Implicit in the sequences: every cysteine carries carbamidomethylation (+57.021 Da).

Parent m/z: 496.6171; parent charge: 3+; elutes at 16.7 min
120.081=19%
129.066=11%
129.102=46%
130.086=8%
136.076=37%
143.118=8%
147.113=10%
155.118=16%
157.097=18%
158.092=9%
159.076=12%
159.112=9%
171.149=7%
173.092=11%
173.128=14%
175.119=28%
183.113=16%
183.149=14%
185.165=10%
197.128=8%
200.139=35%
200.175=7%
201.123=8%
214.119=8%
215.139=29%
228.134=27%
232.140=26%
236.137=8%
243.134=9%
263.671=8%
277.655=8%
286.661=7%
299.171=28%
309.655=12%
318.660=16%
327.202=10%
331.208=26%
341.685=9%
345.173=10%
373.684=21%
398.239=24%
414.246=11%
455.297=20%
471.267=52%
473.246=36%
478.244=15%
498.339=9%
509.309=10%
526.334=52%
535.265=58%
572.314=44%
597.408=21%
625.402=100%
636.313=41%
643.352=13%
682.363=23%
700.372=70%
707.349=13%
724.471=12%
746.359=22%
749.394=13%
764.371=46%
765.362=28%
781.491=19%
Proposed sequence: KVNLAVVGATGM[+15.9949]VGR
Estimated confidence: 0.99
PTMs: oxidation on M12
Elemental formula: C63H114N20O19S
Theoretical neutral mass: 1486.8290 Da
Error: +0.3 ppm
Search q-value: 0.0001
From protein: Aspartate-semialdehyde dehydrogenase (asd, A3DE16)
Protein positions: 3-17
Ion assignments:
120.081=19% (?)
129.066=11% (int GA)
129.102=46% (int VG-CO)
130.086=8% (?)
136.076=37% (?)
143.118=8% (?)
147.113=10% (?)
155.118=16% (?)
157.097=18% (int VG)
158.092=9% (y1-NH3)
159.076=12% (int TG)
159.112=9% (?)
171.149=7% (?)
173.092=11% (int AT)
173.128=14% (?)
175.119=28% (y1)
183.113=16% (?)
183.149=14% (?)
185.165=10% (?)
197.128=8% (?)
200.139=35% (int NL-CO)
200.175=7% (a2)
201.123=8% (?)
214.119=8% (int VN)
215.139=29% (?)
228.134=27% (int NL)
232.140=26% (y2)
236.137=8% (?)
243.134=9% (?)
263.671=8% (b5++)
277.655=8% (?)
286.661=7% (y6-CH4SO++)
299.171=28% (int NLA)
309.655=12% (y6-H2O++)
318.660=16% (y6++)
327.202=10% (int VNL)
331.208=26% (y3)
341.685=9% (?)
345.173=10% (y7-H2O++)
373.684=21% (y8-H2O++)
398.239=24% (int VNLA)
414.246=11% (y4-CH4SO)
455.297=20% (b4)
471.267=52% (y5-CH4SO)
473.246=36% (y10-NH3++)
478.244=15% (y4)
498.339=9% (a5)
509.309=10% (b5-NH3)
526.334=52% (b5)
535.265=58% (y5)
572.314=44% (y6-CH4SO)
597.408=21% (a6)
625.402=100% (b6)
636.313=41% (y6)
643.352=13% (y7-CH4SO)
682.363=23% (?)
700.372=70% (y8-CH4SO)
707.349=13% (y7)
724.471=12% (b7)
746.359=22% (y8-H2O)
749.394=13% (?)
764.371=46% (y8)
765.362=28% (?)
781.491=19% (b8)

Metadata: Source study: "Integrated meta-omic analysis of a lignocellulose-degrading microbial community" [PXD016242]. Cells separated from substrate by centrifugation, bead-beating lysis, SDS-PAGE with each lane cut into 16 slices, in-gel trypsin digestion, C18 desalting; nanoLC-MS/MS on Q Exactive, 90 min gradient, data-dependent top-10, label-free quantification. Digestion was done with trypsin. Mass spectrometer Q Exactive, fragmentation HCD.